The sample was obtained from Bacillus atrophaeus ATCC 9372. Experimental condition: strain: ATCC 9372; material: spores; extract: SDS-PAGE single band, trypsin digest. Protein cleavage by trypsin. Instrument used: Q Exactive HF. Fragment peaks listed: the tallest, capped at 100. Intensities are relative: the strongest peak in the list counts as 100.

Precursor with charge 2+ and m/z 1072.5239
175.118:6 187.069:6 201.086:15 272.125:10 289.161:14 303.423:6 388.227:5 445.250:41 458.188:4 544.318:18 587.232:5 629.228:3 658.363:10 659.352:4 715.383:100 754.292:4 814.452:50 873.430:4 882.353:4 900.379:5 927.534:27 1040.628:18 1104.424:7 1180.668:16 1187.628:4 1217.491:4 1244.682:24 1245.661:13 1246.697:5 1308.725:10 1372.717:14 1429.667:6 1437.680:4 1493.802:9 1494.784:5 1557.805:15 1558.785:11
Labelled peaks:
175.12 → y1
289.16 → y2
388.23 → y3
445.25 → y4
544.32 → y5
658.36 → y6
715.38 → y7
814.45 → y8
927.53 → y9
1040.63 → y10
1244.68 → y12
1372.72 → y13
1557.81 → y15
201.09 → b2
272.13 → b3
458.19 → b5
587.23 → b6
900.38 → b9
1104.42 → b11
1217.49 → b12
1429.67 → b14
754.29 → b8-H2O
882.35 → b9-H2O
187.07 → internal EG
Candidates, best first:
1. AEAEGEGQQGM[+15.9949]LLVGNVGVNR - 0.99
Modifications: oxidation on M11 | Explained intensity: 82% | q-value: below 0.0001 | Protein's organism: Bacillus atrophaeus | Measured neutral mass: 2143.033 Da